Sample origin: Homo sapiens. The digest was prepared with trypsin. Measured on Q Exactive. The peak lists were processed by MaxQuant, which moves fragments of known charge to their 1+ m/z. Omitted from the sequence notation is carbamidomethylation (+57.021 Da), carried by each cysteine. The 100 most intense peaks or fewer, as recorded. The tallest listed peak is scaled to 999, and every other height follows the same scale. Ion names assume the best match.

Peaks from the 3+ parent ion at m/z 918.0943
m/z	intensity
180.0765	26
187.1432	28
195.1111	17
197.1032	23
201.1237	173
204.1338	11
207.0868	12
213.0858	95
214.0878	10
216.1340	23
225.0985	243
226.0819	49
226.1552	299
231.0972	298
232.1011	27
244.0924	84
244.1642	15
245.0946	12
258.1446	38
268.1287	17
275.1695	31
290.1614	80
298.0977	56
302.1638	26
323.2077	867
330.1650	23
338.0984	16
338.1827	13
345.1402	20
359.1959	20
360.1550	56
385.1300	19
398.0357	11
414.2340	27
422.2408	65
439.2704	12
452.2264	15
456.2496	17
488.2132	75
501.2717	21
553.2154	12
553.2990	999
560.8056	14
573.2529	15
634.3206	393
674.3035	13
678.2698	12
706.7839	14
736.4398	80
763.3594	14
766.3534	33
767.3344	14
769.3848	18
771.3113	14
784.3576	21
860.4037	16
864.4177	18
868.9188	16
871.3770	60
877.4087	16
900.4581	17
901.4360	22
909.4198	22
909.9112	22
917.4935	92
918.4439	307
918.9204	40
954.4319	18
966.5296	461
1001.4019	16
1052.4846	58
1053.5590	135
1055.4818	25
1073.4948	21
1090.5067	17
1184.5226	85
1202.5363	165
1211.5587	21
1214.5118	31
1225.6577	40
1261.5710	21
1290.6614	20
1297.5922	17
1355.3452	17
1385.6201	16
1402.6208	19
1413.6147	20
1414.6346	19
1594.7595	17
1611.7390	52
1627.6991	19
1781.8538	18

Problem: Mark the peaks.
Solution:
* 231.0972 = y2
* 359.1959 = y3
* 456.2496 = y4
* 553.2990 = y5
* 966.5296 = y9
* 1053.5590 = y10
* 1090.5067 = y19 2+
* 201.1237 = b2
* 330.1650 = b3
* 573.2529 = b5
* 674.3035 = b6
* 901.4360 = b8
* 1402.6208 = b12
* 1261.5710 = b22 2+
* 213.0858 = y2-H2O
* 769.3848 = b7-H2O
* 1385.6201 = b12-NH3
* 323.2077 = KPP internal
* 345.1402 = NET internal
* 385.1300 = CHS internal
* 414.2340 = PTSK internal
* 214.0878 = y2-H2O iso1
* 232.1011 = y2 iso1

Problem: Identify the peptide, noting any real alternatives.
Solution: SLENETLNKEEDCHSPTSKPPKPD
Probability: 0.99

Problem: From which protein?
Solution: Eukaryotic translation initiation factor 4B (EIF4B, P23588), residues 445 to 468.